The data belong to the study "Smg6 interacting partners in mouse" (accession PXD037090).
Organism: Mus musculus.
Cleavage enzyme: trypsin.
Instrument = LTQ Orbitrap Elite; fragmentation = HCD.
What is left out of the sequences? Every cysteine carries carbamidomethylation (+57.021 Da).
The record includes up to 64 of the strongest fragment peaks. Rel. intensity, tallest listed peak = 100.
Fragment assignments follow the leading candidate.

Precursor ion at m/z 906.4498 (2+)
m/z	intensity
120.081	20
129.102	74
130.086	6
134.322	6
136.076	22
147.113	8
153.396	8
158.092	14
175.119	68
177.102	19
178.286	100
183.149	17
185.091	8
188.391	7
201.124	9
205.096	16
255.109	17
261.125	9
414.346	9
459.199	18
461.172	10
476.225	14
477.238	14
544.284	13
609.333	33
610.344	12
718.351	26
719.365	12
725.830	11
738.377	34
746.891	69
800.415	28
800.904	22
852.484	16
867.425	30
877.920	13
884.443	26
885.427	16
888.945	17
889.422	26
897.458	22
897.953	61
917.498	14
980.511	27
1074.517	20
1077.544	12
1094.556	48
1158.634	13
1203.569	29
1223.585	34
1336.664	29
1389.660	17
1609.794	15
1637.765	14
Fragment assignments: y12++ 746.891, y1 175.119, p-NH3++ 897.953, y9 1094.556, y6 738.377, y10 1223.585, y5 609.333, y7 867.425, b10 1203.569, y11 1336.664, y8 980.511, b6 718.351, p-H2O++ 897.458, imm Y 136.076, imm F 120.081, b9 1074.517, a2 177.102, b4-NH3 459.199, b2 205.096, a14 1609.794, b4 476.225, y1-NH3 158.092, b14 1637.765, b12-NH3++ 725.830
Matches: {"GFDRIENLEEYTGLR": "99%"}
Mods: none | Calculated mass: 1810.8850 Da | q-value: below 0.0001 | From protein: Dynein axonemal assembly factor 1 (Dnaaf1, Q9D2H9) | Organism: Mus musculus | Observed mass: 1810.885 Da | Order taken from the database: G1-F2, Y11-L14